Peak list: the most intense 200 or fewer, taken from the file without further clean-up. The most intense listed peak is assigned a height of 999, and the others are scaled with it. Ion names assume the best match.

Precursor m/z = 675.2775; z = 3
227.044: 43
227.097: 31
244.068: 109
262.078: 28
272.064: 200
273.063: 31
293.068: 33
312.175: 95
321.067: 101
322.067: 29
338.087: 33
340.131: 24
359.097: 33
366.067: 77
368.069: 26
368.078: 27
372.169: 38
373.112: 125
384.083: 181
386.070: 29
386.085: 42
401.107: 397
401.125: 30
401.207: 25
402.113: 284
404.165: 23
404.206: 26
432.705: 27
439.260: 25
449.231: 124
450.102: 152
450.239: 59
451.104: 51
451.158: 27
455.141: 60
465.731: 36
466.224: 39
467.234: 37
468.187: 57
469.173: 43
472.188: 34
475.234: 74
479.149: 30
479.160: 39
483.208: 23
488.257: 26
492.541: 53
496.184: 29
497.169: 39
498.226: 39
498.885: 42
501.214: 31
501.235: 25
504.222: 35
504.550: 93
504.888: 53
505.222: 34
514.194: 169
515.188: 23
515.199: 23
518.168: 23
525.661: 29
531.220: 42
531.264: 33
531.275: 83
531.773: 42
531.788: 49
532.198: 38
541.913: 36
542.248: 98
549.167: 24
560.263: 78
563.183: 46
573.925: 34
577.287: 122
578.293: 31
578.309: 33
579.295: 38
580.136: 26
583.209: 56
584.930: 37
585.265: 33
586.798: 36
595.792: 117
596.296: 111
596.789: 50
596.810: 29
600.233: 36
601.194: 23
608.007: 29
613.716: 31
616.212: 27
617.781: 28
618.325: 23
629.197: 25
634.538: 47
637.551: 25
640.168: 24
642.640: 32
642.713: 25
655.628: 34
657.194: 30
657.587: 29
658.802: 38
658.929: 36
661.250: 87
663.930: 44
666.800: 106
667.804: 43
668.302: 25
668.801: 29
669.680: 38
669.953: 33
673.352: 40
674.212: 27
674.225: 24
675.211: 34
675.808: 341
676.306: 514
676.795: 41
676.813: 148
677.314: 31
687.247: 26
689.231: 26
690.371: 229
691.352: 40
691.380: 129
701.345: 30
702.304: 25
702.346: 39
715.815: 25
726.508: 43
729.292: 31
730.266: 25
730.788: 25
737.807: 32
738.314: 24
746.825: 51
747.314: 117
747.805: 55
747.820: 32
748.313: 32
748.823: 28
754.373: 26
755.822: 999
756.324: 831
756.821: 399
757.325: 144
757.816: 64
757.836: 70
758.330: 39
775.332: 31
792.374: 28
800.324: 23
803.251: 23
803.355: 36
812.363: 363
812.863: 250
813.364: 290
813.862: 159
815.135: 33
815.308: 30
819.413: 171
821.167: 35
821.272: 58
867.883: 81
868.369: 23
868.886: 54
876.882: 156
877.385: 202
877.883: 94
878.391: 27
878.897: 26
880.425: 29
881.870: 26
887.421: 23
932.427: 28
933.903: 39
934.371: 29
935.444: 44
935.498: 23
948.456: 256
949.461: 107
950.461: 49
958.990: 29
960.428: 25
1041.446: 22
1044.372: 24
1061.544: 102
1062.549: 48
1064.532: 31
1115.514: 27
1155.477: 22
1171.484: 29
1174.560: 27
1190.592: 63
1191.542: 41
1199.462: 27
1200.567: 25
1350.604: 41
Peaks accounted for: y2 = 312.175; y3 = 449.231; y4 = 577.287; y5 = 690.371; y6 = 819.413; y7 = 948.456; y8 = 1061.544; y8^2+ = 531.275; y9^2+ = 595.792; y10 = 1350.604; y11^2+ = 755.822; y12^2+ = 812.363; y12^3+ = 541.913; y13^2+ = 876.882; b2 = 272.064; b3 = 401.107; b4 = 514.194; y4-NH3 = 560.263; y5-NH3 = 673.352; y6-H2O^2+ = 401.207; y10-H2O^2+ = 666.800; y11-H2O^2+ = 746.825; y11-NH3^2+ = 747.314; y12-H2O^2+ = 803.355; y13-H2O^2+ = 867.883; y13-NH3^2+ = 868.369; b3-NH3 = 384.083; b4-H2O = 496.184; b4-NH3 = 497.169; b5-NH3 = 657.194; a3 = 373.112; int. C(cam)C(cam) = 321.067; int. ELEE = 501.214; int. C(cam)ELE = 532.198; y3 iso1 = 450.239; b4 iso1 = 515.199; y8^2+ iso1 = 531.773; y4 iso1 = 578.293; y9^2+ iso1 = 596.296; y5 iso1 = 691.380; y11-NH3^2+ iso1 = 747.820; y11^2+ iso1 = 756.324; y11^2+ iso2 = 756.821; y11^2+ iso3 = 757.325; y12^2+ iso1 = 812.863; y12^2+ iso2 = 813.364; y12^2+ iso3 = 813.862; y13^2+ iso1 = 877.385; y13^2+ iso2 = 877.883; y13^2+ iso3 = 878.391; y7 iso1 = 949.461; y7 iso2 = 950.461; y8 iso1 = 1062.549
Best candidate: C(cam)Q(-nh3)ELC(cam)C(cam)ELEELQHHR (high, 90%)
Mods: carbamidomethylation on C1, ammonia loss on Q2, carbamidomethylation on C5 and carbamidomethylation on C6 | Elemental formula: C81H126N26O29S3 | Monoisotopic mass: 2022.8346 Da | Precursor error: -11.8 ppm | Intensity explained: 54% | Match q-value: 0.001 | Measured neutral mass: 2022.811 Da | Order not shown by the fragments: C1-Q2, H14-R15

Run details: The study asks how antifreeze protein III (AFP III) protects cynomolgus macaque sperm during cryopreservation. Sperm proteomes of three groups were compared: fresh sperm, sperm frozen-thawed without AFP III, and sperm frozen-thawed with 0.1 µg/ml AFP III. Recorded for this sample: organism: Macaca fascicularis; material: sperm. Digestion enzyme: trypsin. Acquisition instrument: timsTOF Pro.